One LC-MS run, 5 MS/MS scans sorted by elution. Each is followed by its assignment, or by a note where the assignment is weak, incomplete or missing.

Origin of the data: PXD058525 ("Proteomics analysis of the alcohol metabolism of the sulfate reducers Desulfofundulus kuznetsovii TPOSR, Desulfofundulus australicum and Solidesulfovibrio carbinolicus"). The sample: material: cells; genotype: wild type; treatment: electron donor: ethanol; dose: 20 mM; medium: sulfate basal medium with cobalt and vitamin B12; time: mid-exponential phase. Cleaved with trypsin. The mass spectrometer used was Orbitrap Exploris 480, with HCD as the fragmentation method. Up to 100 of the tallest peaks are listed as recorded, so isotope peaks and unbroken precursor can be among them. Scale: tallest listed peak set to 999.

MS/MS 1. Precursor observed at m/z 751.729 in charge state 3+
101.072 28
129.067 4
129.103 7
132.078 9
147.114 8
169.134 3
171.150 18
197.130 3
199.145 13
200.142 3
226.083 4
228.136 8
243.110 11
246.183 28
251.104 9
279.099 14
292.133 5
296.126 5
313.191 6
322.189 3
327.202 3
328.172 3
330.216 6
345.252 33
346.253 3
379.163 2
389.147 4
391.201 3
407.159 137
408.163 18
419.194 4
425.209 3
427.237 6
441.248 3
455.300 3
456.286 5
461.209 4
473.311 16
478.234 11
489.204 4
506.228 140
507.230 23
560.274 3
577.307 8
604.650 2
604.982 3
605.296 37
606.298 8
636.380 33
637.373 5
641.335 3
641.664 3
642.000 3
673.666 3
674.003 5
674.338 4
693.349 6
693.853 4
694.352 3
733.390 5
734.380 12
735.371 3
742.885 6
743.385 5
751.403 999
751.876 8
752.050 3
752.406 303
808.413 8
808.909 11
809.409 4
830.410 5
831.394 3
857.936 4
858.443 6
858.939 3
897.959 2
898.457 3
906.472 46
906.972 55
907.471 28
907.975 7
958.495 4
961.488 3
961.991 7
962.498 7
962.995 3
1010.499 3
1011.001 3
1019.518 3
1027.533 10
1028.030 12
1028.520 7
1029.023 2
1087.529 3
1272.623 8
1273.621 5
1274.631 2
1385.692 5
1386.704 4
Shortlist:
1. VVNQPVMVIGQEKGHGQEFR isolated at M+1, probability 99%
Fragment ions:
immonium Q: 101.072
a2+: 171.150
b2+: 199.145
b3+: 313.191
y2+: 322.189
b4+: 441.248
b6+: 637.373
y12++: 693.349
y12++ isotope: 693.853
y12++ 2nd isotope: 694.352
y13-NH3++: 734.380
y13++: 742.885
y13++ isotope: 743.385
y14++: 808.413
y14++ isotope: 808.909
y14++ 2nd isotope: 809.409
y7+: 830.410
y15++: 857.936
y15++ isotope: 858.443
y15++ 2nd isotope: 858.939
y16-NH3++: 897.959
y16-NH3++ isotope: 898.457
y16++: 906.472
y16++ isotope: 906.972
y16++ 2nd isotope: 907.471
y16++ 3rd isotope: 907.975
y8+: 958.495
y17-H2O++: 961.488
y17-NH3++: 961.991
y17-NH3++ isotope: 962.498
y17-NH3++ 2nd isotope: 962.995
y18++: 1027.533
y18++ isotope: 1028.030
y9+: 1087.529
y11+: 1272.623
y11+ isotope: 1273.621
y11+ 2nd isotope: 1274.631
y12+: 1385.692
y12+ isotope: 1386.704

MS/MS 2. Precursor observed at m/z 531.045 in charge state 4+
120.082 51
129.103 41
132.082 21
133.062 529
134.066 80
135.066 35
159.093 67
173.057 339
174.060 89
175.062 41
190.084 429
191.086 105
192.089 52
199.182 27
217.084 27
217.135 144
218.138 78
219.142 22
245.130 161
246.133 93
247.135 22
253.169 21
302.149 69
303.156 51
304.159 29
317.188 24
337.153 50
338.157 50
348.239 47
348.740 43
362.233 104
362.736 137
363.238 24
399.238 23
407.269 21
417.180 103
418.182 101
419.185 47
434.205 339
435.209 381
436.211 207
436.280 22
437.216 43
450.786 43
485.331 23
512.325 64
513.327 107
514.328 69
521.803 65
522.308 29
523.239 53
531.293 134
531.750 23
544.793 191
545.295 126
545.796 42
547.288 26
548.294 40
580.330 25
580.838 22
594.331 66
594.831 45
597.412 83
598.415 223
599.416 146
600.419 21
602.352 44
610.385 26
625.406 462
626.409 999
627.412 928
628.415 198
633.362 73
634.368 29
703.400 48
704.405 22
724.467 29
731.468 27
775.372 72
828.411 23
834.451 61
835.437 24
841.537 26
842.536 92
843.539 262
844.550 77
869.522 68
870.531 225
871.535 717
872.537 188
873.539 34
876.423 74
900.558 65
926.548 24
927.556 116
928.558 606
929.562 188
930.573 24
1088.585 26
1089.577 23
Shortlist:
1. KRGELIEFDVVSNPEFLK isolated at M+1, probability 80%
Fragment ions:
immonium F: 120.082
y1-H2O+: 129.103
y5++: 317.188
y3+: 407.269
b9++: 544.793
b9++ isotope: 545.295
b9++ 2nd isotope: 545.796
b10++: 594.331
b10++ isotope: 594.831
y5+: 633.362
y5+ isotope: 634.368
y7+: 834.451
b9+: 1088.585

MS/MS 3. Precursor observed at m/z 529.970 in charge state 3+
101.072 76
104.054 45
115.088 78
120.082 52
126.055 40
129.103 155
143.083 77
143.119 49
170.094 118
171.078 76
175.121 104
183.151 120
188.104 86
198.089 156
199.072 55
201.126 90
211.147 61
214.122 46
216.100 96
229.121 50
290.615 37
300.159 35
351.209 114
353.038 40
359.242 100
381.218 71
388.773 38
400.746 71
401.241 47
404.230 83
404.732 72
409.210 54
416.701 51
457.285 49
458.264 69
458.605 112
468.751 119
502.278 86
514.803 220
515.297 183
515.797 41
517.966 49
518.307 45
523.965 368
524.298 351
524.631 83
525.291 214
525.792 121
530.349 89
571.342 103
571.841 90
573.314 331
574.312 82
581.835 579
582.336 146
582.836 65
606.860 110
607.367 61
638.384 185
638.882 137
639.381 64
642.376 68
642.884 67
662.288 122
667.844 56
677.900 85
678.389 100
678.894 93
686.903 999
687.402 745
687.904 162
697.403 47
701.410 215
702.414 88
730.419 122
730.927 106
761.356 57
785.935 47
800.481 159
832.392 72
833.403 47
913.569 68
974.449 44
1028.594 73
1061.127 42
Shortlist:
1. QSPIILEAQQVIAR + a sodium ion in place of a proton (+21.982 Da) (site open), probability 90%
Fragment ions:
a1+: 101.072
y1+: 175.121
internal PI-CO: 183.151
a2+: 188.104
b2-H2O+: 198.089
b2-NH3+: 199.072
internal PI: 211.147
b2+: 216.100
y3+: 359.242
b4-NH3+: 409.210
y8++: 468.751
parent-H2O+++: 523.965
parent-H2O+++ isotope: 524.298
parent-H2O+++ 2nd isotope: 524.631
y9++: 525.291
y9++ isotope: 525.792
y10-NH3++: 573.314
y10++: 581.835
y10++ isotope: 582.336
y10++ 2nd isotope: 582.836
y11++: 638.384
y11++ isotope: 638.882
y11++ 2nd isotope: 639.381
y12-H2O++: 677.900
y12-NH3++: 678.389
y12-NH3++ isotope: 678.894
y12++: 686.903
y12++ isotope: 687.402
y12++ 2nd isotope: 687.904
y6-NH3+: 697.403
y13++: 730.419
y13++ isotope: 730.927

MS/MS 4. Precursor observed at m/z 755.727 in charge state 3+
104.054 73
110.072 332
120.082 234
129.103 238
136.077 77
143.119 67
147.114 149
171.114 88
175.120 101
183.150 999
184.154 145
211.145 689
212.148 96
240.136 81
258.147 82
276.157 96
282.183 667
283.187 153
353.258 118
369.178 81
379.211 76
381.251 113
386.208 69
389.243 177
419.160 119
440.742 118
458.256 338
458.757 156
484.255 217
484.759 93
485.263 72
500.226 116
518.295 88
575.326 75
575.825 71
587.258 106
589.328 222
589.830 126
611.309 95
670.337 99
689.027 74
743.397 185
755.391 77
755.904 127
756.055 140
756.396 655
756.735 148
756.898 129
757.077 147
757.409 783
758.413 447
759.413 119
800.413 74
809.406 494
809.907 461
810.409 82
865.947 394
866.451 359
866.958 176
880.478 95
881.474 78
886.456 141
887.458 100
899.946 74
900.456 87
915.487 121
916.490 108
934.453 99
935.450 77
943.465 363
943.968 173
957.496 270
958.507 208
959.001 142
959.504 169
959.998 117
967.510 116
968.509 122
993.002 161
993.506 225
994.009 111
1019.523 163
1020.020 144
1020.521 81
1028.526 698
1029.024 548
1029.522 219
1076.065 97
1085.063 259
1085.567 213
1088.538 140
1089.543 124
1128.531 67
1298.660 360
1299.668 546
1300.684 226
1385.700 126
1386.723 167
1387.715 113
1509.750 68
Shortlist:
1. PLAVSGAFHSPLMAEPAAELEK, probability 99%
Fragment ions:
immonium M: 104.054
immonium H: 110.072
immonium F: 120.082
y1-H2O+: 129.103
internal AV-CO: 143.119
y1+: 147.114
internal AV: 171.114
a2+: 183.150
a2+ isotope: 184.154
b2+: 211.145
b2+ isotope: 212.148
internal PAA: 240.136
y2-H2O+: 258.147
y2+: 276.157
b3+: 282.183
b3+ isotope: 283.187
a4+: 353.258
internal AEPA: 369.178
y7++: 379.211
b4+: 381.251
y3+: 389.243
b9++: 440.742
b10++: 484.255
b10++ isotope: 484.759
b10++ 2nd isotope: 485.263
y4+: 518.295
y5+: 589.328
internal PAAELE: 611.309
y7+: 757.409
y7+ isotope: 758.413
y7+ 2nd isotope: 759.413
b9+: 880.478
y8+: 886.456
y8+ isotope: 887.458
y18-NH3++: 934.453
y9+: 957.496
y9+ isotope: 958.507
y9+ 2nd isotope: 959.504
b10+: 967.510
b10+ isotope: 968.509
y20-NH3++: 1019.523
y20-NH3++ isotope: 1020.020
y20-NH3++ 2nd isotope: 1020.521
y21-NH3++: 1076.065
y10+: 1088.538
y10+ isotope: 1089.543
y12+: 1298.660
y12+ isotope: 1299.668
y13+: 1385.700

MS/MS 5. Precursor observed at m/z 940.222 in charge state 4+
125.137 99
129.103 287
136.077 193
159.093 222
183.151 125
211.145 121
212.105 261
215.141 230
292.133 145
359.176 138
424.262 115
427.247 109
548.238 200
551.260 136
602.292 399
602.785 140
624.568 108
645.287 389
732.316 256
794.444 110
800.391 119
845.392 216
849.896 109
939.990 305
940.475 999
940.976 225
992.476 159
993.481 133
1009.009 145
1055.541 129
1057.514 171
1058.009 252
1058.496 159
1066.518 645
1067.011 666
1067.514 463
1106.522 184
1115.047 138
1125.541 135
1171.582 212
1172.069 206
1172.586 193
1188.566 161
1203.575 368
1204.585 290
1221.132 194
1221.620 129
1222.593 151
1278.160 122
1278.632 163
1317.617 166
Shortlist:
1. EIYQPWHTFKDNVGISTDPIVNPNFISPHNFM, probability 90%
Fragment ions:
immonium Y: 136.077
immonium W: 159.093
internal PI-CO: 183.151
internal PI: 211.145
internal NP: 212.105
a2+: 215.141
internal YQ: 292.133
internal PNF: 359.176
internal PIVN: 424.262
y4+: 548.238
y10++: 602.292
y5+: 645.287
y6+: 732.316
b14-NH3++: 849.896
y8+: 992.476
y8+ isotope: 993.481
b17++: 1009.009
b18-H2O++: 1057.514
b18-NH3++: 1058.009
b18++: 1066.518
b18++ isotope: 1067.011
b18++ 2nd isotope: 1067.514
y9+: 1106.522
b19++: 1115.047
b20++: 1171.582
y10+: 1203.575
y10+ isotope: 1204.585
b21++: 1221.132
b22++: 1278.160
y23++: 1278.632
y11+: 1317.617